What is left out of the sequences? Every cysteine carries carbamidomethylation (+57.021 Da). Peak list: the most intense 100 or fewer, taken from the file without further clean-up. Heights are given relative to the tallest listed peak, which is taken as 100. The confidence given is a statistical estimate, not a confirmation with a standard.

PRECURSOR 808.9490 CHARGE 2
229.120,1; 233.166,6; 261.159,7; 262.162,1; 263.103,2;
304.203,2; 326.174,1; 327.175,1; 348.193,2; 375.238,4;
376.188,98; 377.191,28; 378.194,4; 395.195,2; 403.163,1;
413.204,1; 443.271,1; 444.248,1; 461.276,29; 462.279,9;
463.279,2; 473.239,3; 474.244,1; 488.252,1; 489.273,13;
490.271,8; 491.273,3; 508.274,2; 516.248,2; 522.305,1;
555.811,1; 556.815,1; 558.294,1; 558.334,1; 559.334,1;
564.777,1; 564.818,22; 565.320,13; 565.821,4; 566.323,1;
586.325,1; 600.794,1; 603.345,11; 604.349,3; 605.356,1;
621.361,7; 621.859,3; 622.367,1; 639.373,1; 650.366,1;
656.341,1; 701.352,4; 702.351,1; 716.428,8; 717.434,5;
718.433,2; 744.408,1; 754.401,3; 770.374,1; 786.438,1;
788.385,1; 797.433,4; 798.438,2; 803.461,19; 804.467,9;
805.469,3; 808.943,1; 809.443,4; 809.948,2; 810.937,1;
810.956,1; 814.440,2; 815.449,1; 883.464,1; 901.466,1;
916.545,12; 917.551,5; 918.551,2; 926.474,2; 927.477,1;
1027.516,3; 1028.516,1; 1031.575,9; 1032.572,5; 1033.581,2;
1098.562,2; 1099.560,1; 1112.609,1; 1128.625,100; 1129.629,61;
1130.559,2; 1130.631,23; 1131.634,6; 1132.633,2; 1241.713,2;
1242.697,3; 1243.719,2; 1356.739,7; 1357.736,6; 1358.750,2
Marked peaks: [(229.120, "int. DI"), (233.166, "a_2"), (261.159, "b_2"), (262.162, "b_2 iso1"), (263.103, "int. FD"), (326.174, "int. DIP"), (348.193, "a_3"), (375.238, "y_3"), (376.188, "b_3"), (377.191, "b_3 iso1"), (378.194, "b_3 iso2"), (413.204, "int. PDLS"), (461.276, "a_4"), (462.279, "a_4 iso1"), (463.279, "a_4 iso2"), (473.239, "y_4-NH3"), (474.244, "y_4-NH3 iso1"), (489.273, "b_4"), (555.811, "y_10-H2O++"), (558.334, "a_5"), (564.818, "y_10++"), (565.320, "y_10++ iso1"), (565.821, "y_10++ iso2"), (566.323, "y_10++ iso3"), (586.325, "b_5"), (603.345, "y_5"), (604.349, "y_5 iso1"), (605.356, "y_5 iso2"), (621.361, "y_11++"), (621.859, "y_11++ iso1"), (639.373, "int. PDLSIL"), (701.352, "b_6"), (702.351, "b_6 iso1"), (716.428, "y_6"), (717.434, "y_6 iso1"), (718.433, "y_6 iso2"), (786.438, "y_7-NH3"), (803.461, "y_7"), (804.467, "y_7 iso1"), (805.469, "y_7 iso2"), (814.440, "b_7"), (815.449, "b_7 iso1"), (883.464, "b_8-H2O"), (901.466, "b_8"), (916.545, "y_8"), (917.551, "y_8 iso1"), (918.551, "y_8 iso2"), (1031.575, "y_9"), (1032.572, "y_9 iso1"), (1033.581, "y_9 iso2"), (1128.625, "y_10"), (1129.629, "y_10 iso1"), (1130.631, "y_10 iso2"), (1131.634, "y_10 iso3"), (1241.713, "y_11"), (1356.739, "y_12"), (1357.736, "y_12 iso1"), (1358.750, "y_12 iso2")]
Sequences that fit:
- LFDIPDLSILDLSR (99%)
Modified residues: none; Formula: C74H121N17O23; Monoisotopic mass: 1615.8821 Da; Cleavages seen: 9 of 13; Neutral mass: 1615.883 Da; Stretches of unproven order: L1-F2, L10-D11, L12-R14

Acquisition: The sample derives from Adineta vaga. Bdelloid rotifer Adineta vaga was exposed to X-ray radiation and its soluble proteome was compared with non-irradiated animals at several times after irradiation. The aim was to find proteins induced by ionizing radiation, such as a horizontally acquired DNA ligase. Sample conditions: material: whole animal soluble protein extract. The peptides come from proteins digested with trypsin. Mass spectrometer: timsTOF Pro.